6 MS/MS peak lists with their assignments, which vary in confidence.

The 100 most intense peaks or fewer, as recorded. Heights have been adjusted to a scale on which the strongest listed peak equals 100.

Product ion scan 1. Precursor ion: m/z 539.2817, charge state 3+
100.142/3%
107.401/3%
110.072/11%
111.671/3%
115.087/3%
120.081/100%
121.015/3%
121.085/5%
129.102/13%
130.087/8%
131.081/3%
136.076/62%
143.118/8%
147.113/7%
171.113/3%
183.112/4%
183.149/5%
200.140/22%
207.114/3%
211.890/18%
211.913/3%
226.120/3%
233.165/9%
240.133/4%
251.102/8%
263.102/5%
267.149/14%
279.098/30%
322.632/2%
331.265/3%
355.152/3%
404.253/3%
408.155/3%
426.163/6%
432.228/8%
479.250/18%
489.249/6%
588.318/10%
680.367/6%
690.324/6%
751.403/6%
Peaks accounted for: 120.081 F immonium; 136.076 Y immonium; 129.102 y1-18; 110.072 H immonium; 588.318 y6; 130.087 y1-17; 432.228 y4; 147.113 y1; 489.249 y5; 690.324 b5; 121.085 F immonium 13C; 226.120 internal-PQ
Peptide: YFHIEPQIVGPGMK
Probability: 90%
Precursor mass error: +0.3 ppm
Neutral mass: 1614.823 Da

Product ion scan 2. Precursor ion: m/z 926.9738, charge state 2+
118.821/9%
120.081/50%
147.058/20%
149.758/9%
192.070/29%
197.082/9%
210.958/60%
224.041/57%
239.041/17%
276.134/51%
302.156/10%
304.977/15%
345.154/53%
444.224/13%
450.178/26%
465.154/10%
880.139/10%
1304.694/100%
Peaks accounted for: 1304.694 y11; 276.134 b2; 120.081 F immonium; 450.178 b3
Peptide: FQC[+71.0371]VPSQINYVINTR
Probability: 60%
Neutral mass: 1851.933 Da

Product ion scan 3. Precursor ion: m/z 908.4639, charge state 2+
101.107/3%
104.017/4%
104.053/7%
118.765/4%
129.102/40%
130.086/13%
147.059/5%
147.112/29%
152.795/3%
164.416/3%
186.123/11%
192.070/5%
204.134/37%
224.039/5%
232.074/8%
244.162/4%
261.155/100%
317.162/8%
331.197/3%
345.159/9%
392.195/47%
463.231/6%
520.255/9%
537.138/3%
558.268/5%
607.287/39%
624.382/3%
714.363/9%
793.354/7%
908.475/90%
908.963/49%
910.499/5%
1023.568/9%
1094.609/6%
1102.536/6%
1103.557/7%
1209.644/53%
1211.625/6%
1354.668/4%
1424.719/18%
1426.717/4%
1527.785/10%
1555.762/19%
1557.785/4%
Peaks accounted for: 261.155 y3; 1209.644 b11; 392.195 y4; 129.102 y1-18; 607.287 y7; 204.134 y2; 147.112 y1; 1555.762 b15; 1424.719 b14; 130.086 y1-17; 186.123 y2-18; 1023.568 b9; 345.159 b3; 520.255 y6; 714.363 b6; 317.162 a3; 232.074 b2; 104.053 M immonium; 793.354 y9; 1102.536 y12; 463.231 y5; 1094.609 b10; 910.499 b8; 147.059 a1; 558.268 b5; 101.107 K immonium
Peptide: C[+71.0371]GINVRPVIADSGAMGGK
Probability: 90%
Neutral mass: 1814.913 Da

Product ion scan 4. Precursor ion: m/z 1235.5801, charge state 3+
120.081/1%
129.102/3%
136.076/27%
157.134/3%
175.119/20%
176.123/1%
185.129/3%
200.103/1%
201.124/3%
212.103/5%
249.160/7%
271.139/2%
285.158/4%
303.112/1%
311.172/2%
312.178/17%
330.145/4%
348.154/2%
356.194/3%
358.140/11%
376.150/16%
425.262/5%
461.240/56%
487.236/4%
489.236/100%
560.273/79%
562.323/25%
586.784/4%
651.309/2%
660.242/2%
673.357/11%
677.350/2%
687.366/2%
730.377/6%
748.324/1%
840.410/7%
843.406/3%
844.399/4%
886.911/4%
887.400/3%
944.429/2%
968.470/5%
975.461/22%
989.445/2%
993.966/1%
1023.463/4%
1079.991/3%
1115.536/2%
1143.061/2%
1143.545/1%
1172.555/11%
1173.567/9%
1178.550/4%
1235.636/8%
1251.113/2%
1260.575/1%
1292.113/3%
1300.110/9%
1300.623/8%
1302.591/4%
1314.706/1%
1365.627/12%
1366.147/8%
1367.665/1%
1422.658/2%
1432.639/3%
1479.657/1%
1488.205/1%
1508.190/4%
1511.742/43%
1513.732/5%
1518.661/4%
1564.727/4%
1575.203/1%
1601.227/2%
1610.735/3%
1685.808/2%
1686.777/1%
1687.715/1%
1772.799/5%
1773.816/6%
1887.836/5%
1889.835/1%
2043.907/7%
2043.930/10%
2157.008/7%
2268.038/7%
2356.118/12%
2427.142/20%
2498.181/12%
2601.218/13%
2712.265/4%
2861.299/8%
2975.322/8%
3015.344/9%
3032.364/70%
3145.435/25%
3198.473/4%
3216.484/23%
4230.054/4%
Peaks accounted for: 489.236 b4; 560.273 b5; 3032.364 y27; 461.240 a4; 1511.742 y12; 136.076 Y immonium; 562.323 y4; 3145.435 y28; 3216.484 y29; 975.461 b9; 2427.142 y21; 175.119 y1; 312.178 y2; 376.150 b3; 2356.118 y20; 1365.627 y24^2; 2498.181 y22; 358.140 b3-18; 673.357 b6; 1172.555 y9; 2043.930 y17; 1173.567 y9 13C; 1300.110 y23^2; 3015.344 y27-17; 2861.299 y25; 2975.322 y26; 2268.038 y19-17; 2157.008 y18; 840.410 y6; 1773.816 y14 13C; 730.377 b7; 1772.799 y14; 425.262 y3; 968.470 y7; 1887.836 y15; 2712.265 y24-18; 1564.727 y28-17^2; 1178.550 y20^2; 285.158 internal-LGN; 3198.473 y29-18; 1508.190 y27-17^2; 886.911 y14^2; 586.784 y9^2; 185.129 internal-IA; 157.134 internal-IA-28; 356.194 internal-ALGN; 843.406 y13^2; 677.350 y5; 348.154 a3; 1115.536 y8; 651.309 y10^2; 1685.808 y13; 1422.658 y25-17^2; 271.139 internal-AAQ; 944.429 y15^2; 1143.061 y19^2; 176.123 y1 13C; 1260.575 b12-18; 1488.205 y26^2; 120.081 F immonium; 1479.657 y26-17^2; 303.112 internal-GNM; 200.103 internal-AQ; 993.966 y16^2
Peptide: [-17.0265]-QTYIALGNMMTAAAQIGVDSC[+71.0371]PIEGFQYDHIHR
Probability: 90%
Neutral mass: 3703.718 Da

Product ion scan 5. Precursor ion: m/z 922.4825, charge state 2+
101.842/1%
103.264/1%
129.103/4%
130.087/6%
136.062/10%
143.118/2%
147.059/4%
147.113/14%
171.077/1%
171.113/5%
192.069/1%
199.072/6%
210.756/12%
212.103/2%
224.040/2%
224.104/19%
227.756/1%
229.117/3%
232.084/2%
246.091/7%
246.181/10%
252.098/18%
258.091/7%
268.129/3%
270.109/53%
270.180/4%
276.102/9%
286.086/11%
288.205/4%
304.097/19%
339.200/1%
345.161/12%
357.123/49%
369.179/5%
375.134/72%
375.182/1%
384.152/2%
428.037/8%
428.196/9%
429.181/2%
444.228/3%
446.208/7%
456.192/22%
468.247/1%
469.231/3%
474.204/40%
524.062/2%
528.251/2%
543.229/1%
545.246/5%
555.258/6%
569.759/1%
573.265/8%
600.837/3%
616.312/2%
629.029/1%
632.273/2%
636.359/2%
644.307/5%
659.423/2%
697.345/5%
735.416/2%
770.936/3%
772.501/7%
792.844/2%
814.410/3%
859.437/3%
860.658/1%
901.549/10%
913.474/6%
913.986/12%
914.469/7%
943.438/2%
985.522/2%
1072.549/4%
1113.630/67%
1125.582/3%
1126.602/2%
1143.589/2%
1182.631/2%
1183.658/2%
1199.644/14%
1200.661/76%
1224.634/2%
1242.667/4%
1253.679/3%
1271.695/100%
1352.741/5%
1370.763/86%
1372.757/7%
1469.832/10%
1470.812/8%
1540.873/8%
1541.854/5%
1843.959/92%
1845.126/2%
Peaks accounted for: 1271.695 y12; 1843.959 prec; 1370.763 y13; 1200.661 y11; 375.134 b3; 1113.630 y10; 357.123 b3-18; 474.204 b4; 456.192 b4-18; 304.097 b2; 147.113 y1; 345.161 internal-C[+71.0371]AV; 286.086 b2-18; 1469.832 y14; 901.549 y8; 246.181 y2; 276.102 a2; 573.265 b5; 1540.873 y15; 772.501 y7; 246.091 internal-C[+71.0371]A; 446.208 a4; 555.258 b5-18; 913.474 prec-18^2; 130.087 y1-17; 644.307 b6; 1352.741 y13-18; 171.113 internal-AV; 129.103 y1-18; 270.180 internal-AVV; 1253.679 y12-18; 770.936 y15^2; 600.837 y11^2; 444.228 internal-C[+71.0371]AVV; 735.416 y14^2; 143.118 internal-AV-28; 659.423 y6; 616.312 a6; 636.359 y12^2
Peptide: EC[+71.0371]AVVASPDEIRGSIVK
Probability: 90%
Neutral mass: 1842.950 Da

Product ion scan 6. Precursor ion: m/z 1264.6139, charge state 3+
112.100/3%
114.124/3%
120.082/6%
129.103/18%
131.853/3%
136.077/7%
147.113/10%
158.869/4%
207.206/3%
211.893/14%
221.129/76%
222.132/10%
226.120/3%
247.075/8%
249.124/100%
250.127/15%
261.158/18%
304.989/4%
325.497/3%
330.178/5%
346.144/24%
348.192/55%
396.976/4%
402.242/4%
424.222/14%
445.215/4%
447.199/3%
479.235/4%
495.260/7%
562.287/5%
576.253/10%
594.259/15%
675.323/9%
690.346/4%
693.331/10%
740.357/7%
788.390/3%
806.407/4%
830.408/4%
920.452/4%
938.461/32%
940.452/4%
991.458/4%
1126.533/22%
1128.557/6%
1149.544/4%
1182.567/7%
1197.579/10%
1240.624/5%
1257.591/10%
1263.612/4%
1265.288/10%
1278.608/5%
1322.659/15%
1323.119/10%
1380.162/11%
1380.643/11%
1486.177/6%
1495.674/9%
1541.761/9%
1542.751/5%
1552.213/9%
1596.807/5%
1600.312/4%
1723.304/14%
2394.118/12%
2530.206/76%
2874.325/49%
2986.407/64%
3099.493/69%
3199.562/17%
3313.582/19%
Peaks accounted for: 249.124 b2; 2530.206 y23; 221.129 a2; 3099.493 y28; 2986.407 y27; 348.192 b3; 938.461 y9; 346.144 internal-VMD; 1126.533 y11; 3313.582 y30; 261.158 y2; 129.103 y1-18; 250.127 b2 13C; 594.259 b5; 424.222 y3; 693.331 b6; 222.132 a2 13C; 147.113 y1; 576.253 b5-18; 675.323 b6-18; 1541.761 y28-17^2; 247.075 internal-MD; 495.260 y4; 136.077 Y immonium; 740.357 y7; 120.082 F immonium; 330.178 b3-18; 920.452 y9-18; 445.215 internal-VMDV; 479.235 b4; 806.407 b7; 1149.544 b10; 788.390 b7-18
Peptide: TFVMDVLIDDLHFETFRGDGMIISTPTGSTAYNK
Probability: 90%
Precursor mass error: -0.6 ppm
Neutral mass: 3790.820 Da

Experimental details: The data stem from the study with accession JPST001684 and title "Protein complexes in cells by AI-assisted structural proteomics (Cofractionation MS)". Material from Bacillus subtilis subsp. subtilis str. 168 was analysed. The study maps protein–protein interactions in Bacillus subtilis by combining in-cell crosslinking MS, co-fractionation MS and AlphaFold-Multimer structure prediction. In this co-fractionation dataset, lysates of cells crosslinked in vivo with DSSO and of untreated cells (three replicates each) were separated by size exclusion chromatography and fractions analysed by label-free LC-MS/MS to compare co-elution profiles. Digestion: trypsin. Source instrument: Q Exactive.